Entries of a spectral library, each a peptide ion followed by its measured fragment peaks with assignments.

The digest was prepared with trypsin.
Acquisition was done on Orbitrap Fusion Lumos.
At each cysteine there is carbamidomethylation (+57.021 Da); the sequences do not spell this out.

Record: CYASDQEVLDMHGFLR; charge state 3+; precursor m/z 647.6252
<101.071, 29> [imm Q]; <110.071, 38> [imm H]; <133.043, 129> [a1]; <133.060, 22>; <136.075, 83> [imm Y]; <161.038, 36>
<175.119, 76> [y1]; <188.071, 28>; <201.123, 22> [internal EV-CO]; <203.066, 29> [internal SD]; <205.097, 75> [internal GF]; <207.112, 20>
<229.118, 19> [internal EV]; <232.139, 37>; <233.092, 50>; <241.081, 22>; <244.092, 77> [internal DQ]; <251.084, 73>
<256.092, 26>; <258.108, 47> [internal QE]; <279.079, 153>; <288.201, 29> [y2]; <291.129, 29>; <296.106, 999> [a2]
<307.075, 19>; <324.101, 214> [b2]; <331.124, 55> [internal SDQ]; <340.150, 25>; <356.108, 21>; <357.176, 23> [internal QEV]
<373.134, 59> [internal DQE]; <395.137, 192> [b3]; <402.160, 37> [internal ASDQ]; <435.272, 45> [y3]; <442.155, 22>; <443.140, 24>
<460.166, 97> [internal SDQE]; <492.292, 284> [y4]; <531.203, 73>; <559.233, 31>; <629.350, 332> [y5]; <630.257, 22>
<663.834, 27> [y11-H2O²⁺]; <760.390, 433> [y6]; <854.294, 42> [b7]; <858.405, 28>; <875.417, 580> [y7]; <971.473, 19> [y8-NH3]
<988.501, 796> [y8]; <998.485, 28>; <1087.568, 410> [y9]; <1198.602, 25> [y10-H2O]; <1216.609, 204> [y10]; <1218.598, 25>
<1309.634, 26>; <1327.646, 176> [y11-NH3]; <1344.668, 27> [y11]; <1344.679, 20>; <1459.694, 56> [y12]; <1528.704, 34> [y13-H2O]
<1546.731, 132> [y13]; <1599.742, 47> [y14-H2O]; <1617.765, 165> [y14]; <1923.845, 24>
How sure: 99%

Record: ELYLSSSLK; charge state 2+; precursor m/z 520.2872
<102.055, 42> [a1]; <110.071, 15>; <129.066, 24>; <129.102, 56> [y1-H2O]; <130.086, 37> [y1-NH3]; <136.076, 999> [imm Y]
<141.066, 24>; <147.113, 104> [y1]; <170.117, 22>; <173.128, 16> [internal LS-CO]; <197.128, 241>; <201.123, 29> [internal LS]
<215.139, 692> [a2]; <225.123, 99> [b2-H2O]; <226.081, 14>; <242.150, 14>; <242.185, 20> [y2-H2O]; <243.133, 187> [b2]
<244.092, 64> [internal SSS-H2O]; <249.159, 223> [internal LY-CO]; <260.196, 85> [y2]; <262.103, 28> [internal SSS]; <270.145, 20>; <277.155, 90> [internal LY]
<289.155, 23>; <322.186, 19>; <329.181, 18>; <339.166, 24>; <346.175, 20> [internal YLS-H2O]; <347.189, 15>
<347.230, 94> [y3]; <357.176, 73>; <360.192, 48>; <364.187, 31> [internal YLS]; <375.187, 28> [internal LSSS]; <388.185, 130> [b3-H2O]
<399.222, 35> [y7²⁺]; <406.197, 31> [b3]; <434.261, 200> [y4]; <442.262, 13>; <452.251, 13>; <460.271, 28>
<468.245, 15>; <470.262, 24>; <488.268, 14>; <501.270, 15> [b4-H2O]; <502.220, 19>; <503.287, 44> [y5-H2O]
<510.256, 19>; <529.273, 12>; <538.249, 14>; <588.301, 23> [b5-H2O]; <616.367, 43> [y6-H2O]; <633.318, 13>
<634.376, 737> [y6]; <642.360, 33>; <651.328, 12>; <670.447, 17>; <755.439, 16>; <779.427, 66> [y7-H2O]
<797.439, 812> [y7]; <799.487, 13>; <811.353, 16>; <910.527, 42> [y8]
How sure: 99%

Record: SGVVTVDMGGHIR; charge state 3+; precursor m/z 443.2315
<104.052, 37> [imm M]; <110.071, 44> [imm H]; <117.065, 49> [a2]; <120.080, 74>; <128.107, 52>; <129.102, 109>
<136.075, 45>; <141.065, 40>; <145.061, 68> [b2]; <147.113, 30>; <155.117, 30>; <156.076, 28>
<157.097, 33>; <158.093, 43> [y1-NH3]; <159.076, 31>; <171.112, 31>; <171.148, 63>; <173.128, 513>
<175.119, 224> [y1]; <178.212, 50>; <183.112, 49>; <183.149, 38>; <187.071, 50>; <199.107, 46>
<201.123, 192>; <219.080, 27>; <244.129, 147> [b3]; <255.109, 32>; <258.108, 49>; <271.177, 57> [y2-NH3]
<272.657, 48>; <282.182, 33>; <288.202, 63> [y2]; <312.675, 26>; <316.149, 67> [internal TVD]; <327.167, 26>
<331.126, 30>; <359.239, 215>; <371.232, 29>; <426.246, 33>; <468.245, 50>; <482.282, 47> [y4]
<485.267, 34>; <488.277, 66>; <493.248, 26> [y9²⁺]; <527.286, 38>; <528.279, 39>; <537.268, 48>
<539.304, 319> [y5]; <544.308, 36>; <545.303, 999>; <554.292, 179>; <555.281, 186>; <572.302, 408>
<645.396, 40>; <653.325, 30>; <658.387, 293>; <670.346, 425> [y6]; <685.319, 65>; <755.441, 72>
<768.344, 27> [y7-NH3]; <785.370, 828> [y7]; <884.439, 230> [y8]; <985.483, 153> [y9]
How sure: 99%